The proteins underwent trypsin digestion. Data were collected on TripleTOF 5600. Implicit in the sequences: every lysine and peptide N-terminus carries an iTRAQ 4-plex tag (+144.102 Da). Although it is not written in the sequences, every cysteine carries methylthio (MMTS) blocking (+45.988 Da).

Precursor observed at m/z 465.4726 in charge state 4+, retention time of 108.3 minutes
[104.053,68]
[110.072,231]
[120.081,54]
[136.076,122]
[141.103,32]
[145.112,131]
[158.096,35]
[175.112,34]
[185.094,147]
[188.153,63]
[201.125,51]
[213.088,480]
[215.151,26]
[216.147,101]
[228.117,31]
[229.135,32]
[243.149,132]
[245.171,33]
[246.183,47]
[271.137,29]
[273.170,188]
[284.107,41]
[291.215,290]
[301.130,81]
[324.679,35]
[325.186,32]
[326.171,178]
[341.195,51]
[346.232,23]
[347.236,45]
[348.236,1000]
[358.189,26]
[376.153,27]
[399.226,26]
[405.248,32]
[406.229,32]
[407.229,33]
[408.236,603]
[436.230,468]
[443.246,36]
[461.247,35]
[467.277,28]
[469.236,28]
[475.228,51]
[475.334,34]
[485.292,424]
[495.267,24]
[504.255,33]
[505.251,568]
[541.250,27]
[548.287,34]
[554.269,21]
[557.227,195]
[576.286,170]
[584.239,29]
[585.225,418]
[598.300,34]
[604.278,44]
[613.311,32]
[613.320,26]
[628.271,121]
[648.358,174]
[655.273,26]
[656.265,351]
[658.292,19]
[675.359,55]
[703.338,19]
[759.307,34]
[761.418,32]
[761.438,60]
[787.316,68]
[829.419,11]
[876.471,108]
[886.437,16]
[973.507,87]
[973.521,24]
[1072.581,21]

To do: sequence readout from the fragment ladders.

Neutral mass 1857.861 Da (precursor m/z 465.4726, 4+).

y ions: C-terminus first, starting mass water plus a proton (19.018):
y1 291.215: +272.197 = K(+144.10)
y2 348.236: +57.021 = G
y3 485.292: +137.056 = H
y4 648.358: +163.066 = Y
y5 761.438: +113.080 = L/I
y6 876.471: +115.033 = D
y7 973.521: +97.050 = P
y8 1072.581: +99.060 = V
Gap between the last y ion and the whole peptide (MH+): 786.29 = a gap, left open

b series, read from the N-terminus, beginning at a proton (1.007):
b1 216.147: +215.140 = A with the terminal +144.10
b2 273.170: +57.023 = G
b3 436.230: +163.060 = Y
b4 585.225: +148.995 = C(+45.99)
b5 656.265: +71.040 = A
b6 787.316: +131.051 = M

Result: AGYCAMVPDLYHGK, 1857.882 Da (calculated). The steps do not tell L from I, so the letters chosen there are not shown by the ladders.

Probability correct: 99%
Peaks accounted for: {"y2": 348.236, "a3": 408.236, "internal-PD": 213.088, "b3": 436.230, "y3": 485.292, "b4": 585.225, "b5": 656.265, "y1": 291.215, "H immonium": 110.072, "b2": 273.170, "internal-PDL": 326.171, "y4": 648.358, "y3++": 243.149, "Y immonium": 136.076, "a5": 628.271, "y6": 876.471, "b1": 216.147, "internal-YH": 301.130, "b6": 787.316, "M immonium": 104.053, "a1": 188.153, "y5": 761.438, "y11+++": 475.228, "y4++": 324.679, "a6": 759.307, "a2": 245.171, "y7": 973.521, "y8": 1072.581, "y11-H2O++": 703.338}